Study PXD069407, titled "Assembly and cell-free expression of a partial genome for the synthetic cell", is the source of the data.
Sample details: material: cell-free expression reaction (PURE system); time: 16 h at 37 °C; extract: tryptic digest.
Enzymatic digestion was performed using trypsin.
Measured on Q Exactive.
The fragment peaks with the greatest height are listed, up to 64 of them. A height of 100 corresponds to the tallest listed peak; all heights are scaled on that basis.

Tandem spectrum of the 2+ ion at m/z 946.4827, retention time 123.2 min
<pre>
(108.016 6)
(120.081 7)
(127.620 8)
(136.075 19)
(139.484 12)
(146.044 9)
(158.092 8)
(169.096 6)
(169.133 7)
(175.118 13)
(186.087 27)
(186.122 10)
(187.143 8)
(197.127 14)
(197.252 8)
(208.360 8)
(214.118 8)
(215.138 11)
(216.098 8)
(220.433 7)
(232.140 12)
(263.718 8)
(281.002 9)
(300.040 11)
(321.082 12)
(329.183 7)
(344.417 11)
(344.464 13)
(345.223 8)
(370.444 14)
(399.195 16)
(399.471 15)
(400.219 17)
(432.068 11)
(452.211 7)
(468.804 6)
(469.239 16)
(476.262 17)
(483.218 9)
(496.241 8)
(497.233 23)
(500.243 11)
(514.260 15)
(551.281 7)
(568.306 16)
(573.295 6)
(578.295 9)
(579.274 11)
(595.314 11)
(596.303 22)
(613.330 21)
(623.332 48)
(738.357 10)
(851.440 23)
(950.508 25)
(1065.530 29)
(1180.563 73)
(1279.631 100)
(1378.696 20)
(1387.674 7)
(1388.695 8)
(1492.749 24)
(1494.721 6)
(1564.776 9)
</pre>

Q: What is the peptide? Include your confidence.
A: LTNANVVDDVIDFMLGR
Estimated probability: 99%

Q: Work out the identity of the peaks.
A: 175.118 is y(1), 232.140 is y(2), 345.223 is y(3), 476.262 is y(4), 623.332 is y(5), 738.357 is y(6), 851.440 is y(7), 950.508 is y(8), 1065.530 is y(9), 1180.563 is y(10), 1279.631 is y(11), 1378.696 is y(12), 1492.749 is y(13), 215.138 is b(2), 329.183 is b(3), 400.219 is b(4), 514.260 is b(5), 613.330 is b(6), 158.092 is y(1)-NH3, 197.127 is b(2)-H2O, 497.233 is b(5)-NH3, 595.314 is b(6)-H2O, 596.303 is b(6)-NH3, 187.143 is a(2), 186.087 is int(NA), 186.122 is int(NV-CO), 214.118 is int(NV), 216.098 is int(TN), 399.195 is int(NANV), 120.081 is immonium F